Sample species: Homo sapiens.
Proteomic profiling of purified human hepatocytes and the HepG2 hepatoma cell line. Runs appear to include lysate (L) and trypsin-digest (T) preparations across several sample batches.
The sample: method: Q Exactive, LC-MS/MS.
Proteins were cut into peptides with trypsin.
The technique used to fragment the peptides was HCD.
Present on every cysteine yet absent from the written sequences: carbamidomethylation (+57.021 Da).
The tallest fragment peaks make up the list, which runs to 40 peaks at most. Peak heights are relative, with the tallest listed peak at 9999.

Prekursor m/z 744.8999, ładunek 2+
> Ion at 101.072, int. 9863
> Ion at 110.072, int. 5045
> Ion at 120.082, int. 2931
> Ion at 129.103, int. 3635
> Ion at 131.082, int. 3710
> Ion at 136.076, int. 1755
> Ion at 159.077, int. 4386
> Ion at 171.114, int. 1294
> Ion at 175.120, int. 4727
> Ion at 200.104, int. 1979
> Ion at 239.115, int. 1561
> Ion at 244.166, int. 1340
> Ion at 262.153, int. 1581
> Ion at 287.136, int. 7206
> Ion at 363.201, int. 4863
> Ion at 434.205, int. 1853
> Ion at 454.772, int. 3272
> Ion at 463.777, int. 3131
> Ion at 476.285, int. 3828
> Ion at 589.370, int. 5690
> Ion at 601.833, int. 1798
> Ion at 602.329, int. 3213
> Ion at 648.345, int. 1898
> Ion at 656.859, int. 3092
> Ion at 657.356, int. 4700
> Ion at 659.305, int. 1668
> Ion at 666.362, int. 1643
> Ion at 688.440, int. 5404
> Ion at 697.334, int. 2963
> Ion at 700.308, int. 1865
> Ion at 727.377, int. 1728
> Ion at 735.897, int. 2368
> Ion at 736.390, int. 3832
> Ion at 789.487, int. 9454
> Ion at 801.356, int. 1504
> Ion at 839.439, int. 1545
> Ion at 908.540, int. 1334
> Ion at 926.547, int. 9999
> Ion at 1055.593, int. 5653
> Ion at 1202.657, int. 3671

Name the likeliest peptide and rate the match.
SAQFEHTVLITSR
Chance of being right: 0.99

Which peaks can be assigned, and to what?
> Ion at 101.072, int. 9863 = Imm-Q
> Ion at 110.072, int. 5045 = Imm-H
> Ion at 120.082, int. 2931 = Imm-F
> Ion at 129.103, int. 3635 = ?
> Ion at 131.082, int. 3710 = a2
> Ion at 136.076, int. 1755 = ?
> Ion at 159.077, int. 4386 = b2
> Ion at 171.114, int. 1294 = ?
> Ion at 175.120, int. 4727 = y1
> Ion at 200.104, int. 1979 = int(AQ)
> Ion at 239.115, int. 1561 = int(HT)
> Ion at 244.166, int. 1340 = ?
> Ion at 262.153, int. 1581 = y2
> Ion at 287.136, int. 7206 = b3
> Ion at 363.201, int. 4863 = y3
> Ion at 434.205, int. 1853 = b4
> Ion at 454.772, int. 3272 = y8-18^2
> Ion at 463.777, int. 3131 = y8^2
> Ion at 476.285, int. 3828 = y4
> Ion at 589.370, int. 5690 = y5
> Ion at 601.833, int. 1798 = y10^2
> Ion at 602.329, int. 3213 = ?
> Ion at 648.345, int. 1898 = ?
> Ion at 656.859, int. 3092 = y11-18^2
> Ion at 657.356, int. 4700 = y11-17^2
> Ion at 659.305, int. 1668 = ?
> Ion at 666.362, int. 1643 = ?
> Ion at 688.440, int. 5404 = y6
> Ion at 697.334, int. 2963 = ?
> Ion at 700.308, int. 1865 = b6
> Ion at 727.377, int. 1728 = ?
> Ion at 735.897, int. 2368 = prec-18^2
> Ion at 736.390, int. 3832 = prec-17^2
> Ion at 789.487, int. 9454 = y7
> Ion at 801.356, int. 1504 = b7
> Ion at 839.439, int. 1545 = ?
> Ion at 908.540, int. 1334 = y8-18
> Ion at 926.547, int. 9999 = y8
> Ion at 1055.593, int. 5653 = y9
> Ion at 1202.657, int. 3671 = y10